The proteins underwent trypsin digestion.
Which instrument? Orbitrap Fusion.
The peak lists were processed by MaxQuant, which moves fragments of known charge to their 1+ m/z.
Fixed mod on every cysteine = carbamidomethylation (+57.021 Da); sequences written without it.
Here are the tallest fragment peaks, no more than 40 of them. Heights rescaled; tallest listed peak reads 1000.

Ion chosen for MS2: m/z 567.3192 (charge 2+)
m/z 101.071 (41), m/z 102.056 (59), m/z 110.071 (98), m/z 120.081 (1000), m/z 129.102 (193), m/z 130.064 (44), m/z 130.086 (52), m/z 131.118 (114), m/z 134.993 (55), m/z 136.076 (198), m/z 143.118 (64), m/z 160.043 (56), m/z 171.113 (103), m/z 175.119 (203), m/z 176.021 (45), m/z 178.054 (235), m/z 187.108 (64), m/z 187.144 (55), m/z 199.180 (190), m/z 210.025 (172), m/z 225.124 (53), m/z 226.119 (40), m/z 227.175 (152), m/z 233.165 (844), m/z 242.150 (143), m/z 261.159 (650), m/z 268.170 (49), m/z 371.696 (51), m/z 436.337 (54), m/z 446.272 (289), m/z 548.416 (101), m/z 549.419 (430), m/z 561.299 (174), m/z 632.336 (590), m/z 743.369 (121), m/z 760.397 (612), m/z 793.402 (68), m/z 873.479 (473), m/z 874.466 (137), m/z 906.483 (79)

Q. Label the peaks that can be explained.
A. 175.119 -> y1, 446.272 -> y4, 561.299 -> y5, 632.336 -> y6, 760.397 -> y7, 873.479 -> y8, 261.159 -> b2, 743.369 -> y7-NH3, 371.696 -> y7-H2O++, 233.165 -> a2, 199.180 -> int LL-CO, 227.175 -> int LL, 242.150 -> int LQ, 101.071 -> imm. Q, 120.081 -> imm. F

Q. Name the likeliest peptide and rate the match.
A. FLLQADSALR (high)

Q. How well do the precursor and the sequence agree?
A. Calc. m/z 567.3193, error -0.2 ppm.

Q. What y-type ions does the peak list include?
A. y1, y4, y5, y6, y7 and y8.

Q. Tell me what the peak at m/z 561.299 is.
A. The peak at m/z 561.299 belongs to y5, i.e. the last 5 residues (DSALR), charge 1+.